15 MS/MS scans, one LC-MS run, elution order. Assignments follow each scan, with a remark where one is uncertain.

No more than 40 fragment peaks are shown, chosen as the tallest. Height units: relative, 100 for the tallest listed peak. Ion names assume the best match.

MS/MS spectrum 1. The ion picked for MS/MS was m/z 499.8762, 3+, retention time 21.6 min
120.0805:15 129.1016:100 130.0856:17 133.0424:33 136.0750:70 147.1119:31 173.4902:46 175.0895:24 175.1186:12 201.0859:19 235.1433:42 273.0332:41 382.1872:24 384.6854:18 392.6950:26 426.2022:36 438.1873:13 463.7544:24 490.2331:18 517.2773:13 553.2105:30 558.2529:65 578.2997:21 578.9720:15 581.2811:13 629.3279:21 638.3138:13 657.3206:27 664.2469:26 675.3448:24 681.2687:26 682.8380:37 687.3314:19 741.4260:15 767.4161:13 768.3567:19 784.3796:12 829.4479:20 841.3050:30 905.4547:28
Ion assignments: 129.1016 [y1-H2O], 130.0856 [y1-NH3], 133.0424 [imm(C(cam))], 147.1119 [y1], 426.2022 [b4-NH3], 438.1873 [y3], 553.2105 [y4], 558.2529 [b5], 629.3279 [a6], 657.3206 [b6], 664.2469 [y5-NH3], 681.2687 [y5], 841.3050 [y6]
Peptide candidates:
#1 KANEDVC[+57.0215]QDC[+57.0215]MK, probability 99%
Cleavages seen: 6 of 11
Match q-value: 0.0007
Cleavage: one end was not made by the enzyme

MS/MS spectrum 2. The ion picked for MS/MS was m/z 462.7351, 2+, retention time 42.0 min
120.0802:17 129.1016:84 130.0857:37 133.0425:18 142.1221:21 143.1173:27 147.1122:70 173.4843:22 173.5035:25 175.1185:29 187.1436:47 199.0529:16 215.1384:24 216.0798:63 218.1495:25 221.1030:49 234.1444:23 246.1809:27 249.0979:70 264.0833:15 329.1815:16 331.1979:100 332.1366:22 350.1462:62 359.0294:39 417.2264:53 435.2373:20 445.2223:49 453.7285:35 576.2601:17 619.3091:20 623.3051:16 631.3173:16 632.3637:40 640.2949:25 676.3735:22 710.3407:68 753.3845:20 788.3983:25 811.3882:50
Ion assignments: 129.1016 [y1-H2O], 130.0857 [y1-NH3], 147.1122 [y1], 221.1030 [a2], 234.1444 [y2], 249.0979 [b2], 331.1979 [y3], 332.1366 [b3-H2O], 350.1462 [b3], 445.2223 [b4-H2O], 453.7285 [prec-H2O^2], 576.2601 [b5-H2O], 676.3735 [y6]
Peptide candidates:
#1 Q[-17.0265]HTIMPSK, probability 75%

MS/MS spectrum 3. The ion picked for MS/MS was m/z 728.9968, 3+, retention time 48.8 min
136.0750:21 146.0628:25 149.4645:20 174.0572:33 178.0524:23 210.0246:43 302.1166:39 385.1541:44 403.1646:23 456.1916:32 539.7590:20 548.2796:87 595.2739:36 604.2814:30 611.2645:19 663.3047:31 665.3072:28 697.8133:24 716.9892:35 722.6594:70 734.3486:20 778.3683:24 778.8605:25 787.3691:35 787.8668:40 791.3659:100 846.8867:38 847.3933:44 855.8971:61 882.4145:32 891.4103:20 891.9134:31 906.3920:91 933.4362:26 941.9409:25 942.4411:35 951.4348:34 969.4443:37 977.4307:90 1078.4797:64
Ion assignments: 548.2796 [y5], 663.3047 [y6], 697.8133 [b13^2], 734.3486 [y7], 778.3683 [y16-H2O^2], 778.8605 [y16-NH3^2], 787.3691 [y16^2], 787.8668 [y16^2 iso1], 791.3659 [y8], 846.8867 [y17-H2O^2], 847.3933 [y17-NH3^2], 855.8971 [y17^2], 882.4145 [y18-H2O^2], 891.4103 [y18^2], 891.9134 [y18^2 iso1], 906.3920 [y9], 933.4362 [y19-NH3^2], 941.9409 [y19^2], 942.4411 [y19^2 iso1], 977.4307 [y10], 1078.4797 [y11]
Peptide candidates:
#1 [+43.0058]-MQTAHTGLSHTADGADGQTSR, probability 75%

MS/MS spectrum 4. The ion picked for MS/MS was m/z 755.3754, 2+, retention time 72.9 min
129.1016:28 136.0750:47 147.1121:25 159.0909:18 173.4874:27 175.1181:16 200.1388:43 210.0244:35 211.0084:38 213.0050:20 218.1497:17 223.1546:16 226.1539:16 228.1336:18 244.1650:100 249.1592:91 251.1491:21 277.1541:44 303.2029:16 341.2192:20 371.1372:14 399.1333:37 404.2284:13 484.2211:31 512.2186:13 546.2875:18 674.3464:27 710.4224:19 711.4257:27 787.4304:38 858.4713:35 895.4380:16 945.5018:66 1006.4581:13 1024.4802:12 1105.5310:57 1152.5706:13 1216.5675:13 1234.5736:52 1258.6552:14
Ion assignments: 129.1016 [y1-H2O], 136.0750 [imm(Y)], 147.1121 [y1], 159.0909 [imm(W)], 200.1388 [a2], 218.1497 [y2], 228.1336 [b2], 404.2284 [y3], 895.4380 [y7], 1006.4581 [b8], 1024.4802 [y8], 1105.5310 [b9], 1152.5706 [y9]
Peptide candidates:
#1 NLEKENYDVWAK as its M+1 isotope, probability 99%
Cleavages seen: 8 of 11
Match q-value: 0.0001

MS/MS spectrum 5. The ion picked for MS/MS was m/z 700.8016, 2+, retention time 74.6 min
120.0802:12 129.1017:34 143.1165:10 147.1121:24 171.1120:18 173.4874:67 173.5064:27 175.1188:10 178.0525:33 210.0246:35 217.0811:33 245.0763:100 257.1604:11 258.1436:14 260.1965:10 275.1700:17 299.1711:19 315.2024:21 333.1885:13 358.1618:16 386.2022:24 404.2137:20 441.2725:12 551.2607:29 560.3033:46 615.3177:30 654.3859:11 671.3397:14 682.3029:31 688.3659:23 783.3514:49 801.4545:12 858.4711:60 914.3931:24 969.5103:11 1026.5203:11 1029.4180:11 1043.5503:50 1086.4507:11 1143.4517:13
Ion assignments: 143.1165 [a2], 171.1120 [b2], 175.1188 [y1], 258.1436 [b3], 333.1885 [y3], 551.2607 [y5], 682.3029 [y6], 783.3514 [y7], 914.3931 [y8], 1029.4180 [y9], 1086.4507 [y10], 1143.4517 [y11]
Peptide candidates:
#1 LGSGGDMTMSMTGR, probability 99%
Cleavages seen: 10 of 13
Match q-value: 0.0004
Cleavage: one end was not made by the enzyme

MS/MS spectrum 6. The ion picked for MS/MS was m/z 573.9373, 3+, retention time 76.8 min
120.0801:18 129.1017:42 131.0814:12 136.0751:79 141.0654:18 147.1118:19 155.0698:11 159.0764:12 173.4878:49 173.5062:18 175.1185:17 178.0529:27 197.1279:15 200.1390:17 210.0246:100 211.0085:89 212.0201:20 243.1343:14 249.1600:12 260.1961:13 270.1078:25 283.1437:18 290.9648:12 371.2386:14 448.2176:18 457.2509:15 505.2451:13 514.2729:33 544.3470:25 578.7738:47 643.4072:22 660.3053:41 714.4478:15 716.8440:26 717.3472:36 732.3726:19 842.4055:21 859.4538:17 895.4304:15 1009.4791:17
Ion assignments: 120.0801 [imm(F)], 129.1017 [y1-H2O], 131.0814 [a2], 136.0751 [imm(Y)], 141.0654 [b2-H2O], 147.1118 [y1], 159.0764 [b2], 270.1078 [b3-H2O], 448.2176 [y7^2], 505.2451 [y8^2], 578.7738 [y9^2], 660.3053 [y10^2], 716.8440 [y11^2], 717.3472 [y11^2 iso1], 732.3726 [y6], 895.4304 [y7], 1009.4791 [y8]
Peptide candidates:
#1 GTELYFNYGN[+0.9840]RQEK, probability 85%
#2 GTELYFNYGNRQ[+0.9840]EK, probability 5%
Too few site-determining ions to place the modification firmly.
Cleavages seen: 8 of 13
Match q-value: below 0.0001

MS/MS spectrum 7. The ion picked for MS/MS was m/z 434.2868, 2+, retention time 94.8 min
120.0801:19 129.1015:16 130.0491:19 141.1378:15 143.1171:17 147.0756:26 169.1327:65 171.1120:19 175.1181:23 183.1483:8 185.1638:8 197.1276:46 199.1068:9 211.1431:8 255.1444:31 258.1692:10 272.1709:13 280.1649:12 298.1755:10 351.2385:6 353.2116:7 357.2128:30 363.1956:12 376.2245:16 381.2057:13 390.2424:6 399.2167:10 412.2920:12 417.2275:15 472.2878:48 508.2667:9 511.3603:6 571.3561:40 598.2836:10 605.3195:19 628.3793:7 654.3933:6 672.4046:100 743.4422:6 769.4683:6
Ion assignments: 130.0491 [y1-NH3], 143.1171 [a2], 147.0756 [y1], 171.1120 [b2], 357.2128 [y3], 412.2920 [b4], 511.3603 [b5]
Peptide candidates:
#1 VALKVPIQ, probability 95%
Cleavages seen: 4 of 7
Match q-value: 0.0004
Cleavage: one end was not made by the enzyme

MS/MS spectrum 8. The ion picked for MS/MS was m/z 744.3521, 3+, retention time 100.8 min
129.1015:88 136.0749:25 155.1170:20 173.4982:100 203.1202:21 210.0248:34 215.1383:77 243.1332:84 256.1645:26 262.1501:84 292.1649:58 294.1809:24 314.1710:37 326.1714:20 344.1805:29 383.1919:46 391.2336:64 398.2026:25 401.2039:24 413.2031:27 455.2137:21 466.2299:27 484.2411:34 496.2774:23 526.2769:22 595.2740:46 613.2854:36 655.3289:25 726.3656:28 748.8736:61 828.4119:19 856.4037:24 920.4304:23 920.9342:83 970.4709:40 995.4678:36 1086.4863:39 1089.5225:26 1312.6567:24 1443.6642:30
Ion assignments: 129.1015 [y1-H2O], 748.8736 [y17^2], 1089.5225 [y13]
Peptide candidates:
#1 C[+39.9949]APPASPAPPVNPATADAAGSGSGK, probability 35%

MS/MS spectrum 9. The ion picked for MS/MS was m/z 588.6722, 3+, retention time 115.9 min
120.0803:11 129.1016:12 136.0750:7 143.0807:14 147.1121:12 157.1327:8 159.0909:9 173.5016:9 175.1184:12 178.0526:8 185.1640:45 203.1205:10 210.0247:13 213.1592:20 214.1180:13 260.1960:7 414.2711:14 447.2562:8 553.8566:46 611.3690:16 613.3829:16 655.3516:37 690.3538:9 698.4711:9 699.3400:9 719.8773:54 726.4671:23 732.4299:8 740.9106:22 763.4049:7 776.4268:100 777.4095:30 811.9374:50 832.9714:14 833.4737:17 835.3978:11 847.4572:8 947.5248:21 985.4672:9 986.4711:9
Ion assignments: 129.1016 [y1-H2O], 147.1121 [y1], 185.1640 [a2], 213.1592 [b2], 260.1960 [y2], 414.2711 [y4], 553.8566 [y10^2], 611.3690 [y11^2], 740.9106 [y14^2], 776.4268 [y15^2], 832.9714 [y16^2], 833.4737 [y16^2 iso1]
Peptide candidates:
#1 VLASGDN[+0.9840]NRIPVIGPLK, probability 90%
#2 VLASGDNN[+0.9840]RIPVIGPLK, probability 10%
Too few site-determining ions to place the modification firmly.
Cleavages seen: 8 of 16
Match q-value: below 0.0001

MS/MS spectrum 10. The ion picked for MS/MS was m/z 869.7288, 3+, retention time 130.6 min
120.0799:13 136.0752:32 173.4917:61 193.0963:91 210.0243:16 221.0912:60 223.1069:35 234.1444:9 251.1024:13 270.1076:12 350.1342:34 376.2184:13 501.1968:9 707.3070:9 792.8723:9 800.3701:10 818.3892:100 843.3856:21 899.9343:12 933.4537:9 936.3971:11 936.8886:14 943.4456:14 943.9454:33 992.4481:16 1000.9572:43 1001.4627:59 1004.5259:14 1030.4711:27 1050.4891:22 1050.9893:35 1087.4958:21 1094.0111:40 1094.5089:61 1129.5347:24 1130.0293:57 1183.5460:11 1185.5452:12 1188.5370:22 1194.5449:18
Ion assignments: no assignments
Peptide candidates: none found

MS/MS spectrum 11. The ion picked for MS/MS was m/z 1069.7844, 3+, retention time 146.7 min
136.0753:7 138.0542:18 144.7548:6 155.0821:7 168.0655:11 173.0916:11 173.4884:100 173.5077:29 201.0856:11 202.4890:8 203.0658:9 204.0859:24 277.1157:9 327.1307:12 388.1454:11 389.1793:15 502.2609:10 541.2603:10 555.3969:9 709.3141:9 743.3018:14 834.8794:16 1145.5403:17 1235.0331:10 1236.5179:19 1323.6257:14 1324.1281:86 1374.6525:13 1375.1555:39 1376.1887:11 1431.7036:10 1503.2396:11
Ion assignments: 136.0753 [imm(Y)], 203.0658 [b2], 388.1454 [b4], 502.2609 [y4], 743.3018 [y12^2], 1235.0331 [y21^2]
Peptide candidates:
#1 DSGQYWPSIYHAMPSPC[+57.0215]SC[+57.0215]MSFNPETR as its M+2 isotope, probability 60%

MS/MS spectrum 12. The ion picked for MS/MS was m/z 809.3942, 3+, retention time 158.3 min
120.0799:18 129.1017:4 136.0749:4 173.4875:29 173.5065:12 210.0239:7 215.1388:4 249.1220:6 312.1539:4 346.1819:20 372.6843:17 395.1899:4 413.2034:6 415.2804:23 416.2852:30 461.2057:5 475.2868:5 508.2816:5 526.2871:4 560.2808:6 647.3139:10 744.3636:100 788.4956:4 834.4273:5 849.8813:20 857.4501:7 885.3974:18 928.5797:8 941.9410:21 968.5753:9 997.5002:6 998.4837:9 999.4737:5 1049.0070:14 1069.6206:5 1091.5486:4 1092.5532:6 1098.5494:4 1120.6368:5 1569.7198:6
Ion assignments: 120.0799 [imm(F)], 215.1388 [internal-TL], 312.1539 [b3-H2O], 346.1819 [y4], 372.6843 [y8^2], 413.2034 [b4-H2O], 461.2057 [y5], 526.2871 [b5-H2O], 560.2808 [y6], 647.3139 [y7], 744.3636 [y8], 849.8813 [y16^2], 857.4501 [y9], 885.3974 [y17^2], 941.9410 [y18^2], 998.4837 [y19^2], 1049.0070 [y20^2], 1091.5486 [y11], 1092.5532 [y11 iso1], 1098.5494 [y21^2], 1569.7198 [b14]
Peptide candidates:
#1 ETVTLLAPNC[+57.0215]DVSFIPSVDGGGR with a sodium ion in place of a proton (+21.982 Da); the site is not settled, probability 90%

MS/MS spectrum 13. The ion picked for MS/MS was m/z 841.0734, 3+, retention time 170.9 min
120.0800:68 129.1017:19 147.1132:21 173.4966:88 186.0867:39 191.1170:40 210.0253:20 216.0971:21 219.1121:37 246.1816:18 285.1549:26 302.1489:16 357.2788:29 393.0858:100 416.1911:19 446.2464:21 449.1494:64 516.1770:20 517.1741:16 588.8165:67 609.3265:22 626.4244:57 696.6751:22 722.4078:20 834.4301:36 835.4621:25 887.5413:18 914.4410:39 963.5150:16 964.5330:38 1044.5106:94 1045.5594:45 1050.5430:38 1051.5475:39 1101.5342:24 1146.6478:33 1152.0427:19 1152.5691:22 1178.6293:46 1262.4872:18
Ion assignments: 120.0800 [imm(F)], 129.1017 [y1-H2O], 147.1132 [y1], 191.1170 [a2], 219.1121 [b2], 246.1816 [y2], 302.1489 [b3-H2O], 416.1911 [b4-H2O], 626.4244 [y6], 887.5413 [y8], 1044.5106 [y19^2], 1101.5342 [y20^2], 1146.6478 [y11], 1152.0427 [y21^2], 1262.4872 [b11]
Peptide candidates:
#1 AFTNPEDAC[+57.0215]SFITSANFPALVVK, carrying a sodium ion in place of a proton (+21.982 Da) at an undetermined site, probability 40%

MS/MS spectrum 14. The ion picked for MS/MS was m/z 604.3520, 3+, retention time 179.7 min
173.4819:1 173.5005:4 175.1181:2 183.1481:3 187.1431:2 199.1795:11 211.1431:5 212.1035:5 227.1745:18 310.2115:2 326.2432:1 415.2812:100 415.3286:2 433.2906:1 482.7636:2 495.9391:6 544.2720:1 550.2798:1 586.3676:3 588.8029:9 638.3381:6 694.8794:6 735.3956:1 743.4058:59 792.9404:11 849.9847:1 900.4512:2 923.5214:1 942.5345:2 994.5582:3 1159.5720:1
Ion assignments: 175.1181 [y1], 183.1481 [internal-PL-CO], 199.1795 [a2], 211.1431 [internal-PL], 227.1745 [b2], 310.2115 [internal-LVP], 326.2432 [b3], 495.9391 [y13^3], 544.2720 [internal-PLVPD[+21.9819]], 586.3676 [y5], 588.8029 [y10^2], 638.3381 [y11^2], 694.8794 [y12^2], 743.4058 [y13^2], 792.9404 [y14^2], 942.5345 [y8], 1159.5720 [y10-NH3]
Peptide candidates:
#1 LLVPLVPDLQDVAQLR + a sodium ion in place of a proton (+21.982 Da) (site open), probability 90%

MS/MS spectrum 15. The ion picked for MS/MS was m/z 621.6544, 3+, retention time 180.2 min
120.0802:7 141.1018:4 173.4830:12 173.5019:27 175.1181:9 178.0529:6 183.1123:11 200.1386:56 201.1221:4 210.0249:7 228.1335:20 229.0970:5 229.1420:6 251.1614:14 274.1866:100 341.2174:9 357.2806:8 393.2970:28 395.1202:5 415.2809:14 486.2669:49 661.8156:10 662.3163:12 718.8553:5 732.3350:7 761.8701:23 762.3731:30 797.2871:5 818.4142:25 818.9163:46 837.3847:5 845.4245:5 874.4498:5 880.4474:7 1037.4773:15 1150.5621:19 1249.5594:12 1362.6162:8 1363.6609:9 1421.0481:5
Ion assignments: no assignments
Peptide candidates: unidentified

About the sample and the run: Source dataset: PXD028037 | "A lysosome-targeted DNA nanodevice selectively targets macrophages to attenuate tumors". The sample was taken from Mus musculus. Protein digestion was performed with trypsin. MS/MS on Orbitrap Fusion Lumos, fragmentation by HCD.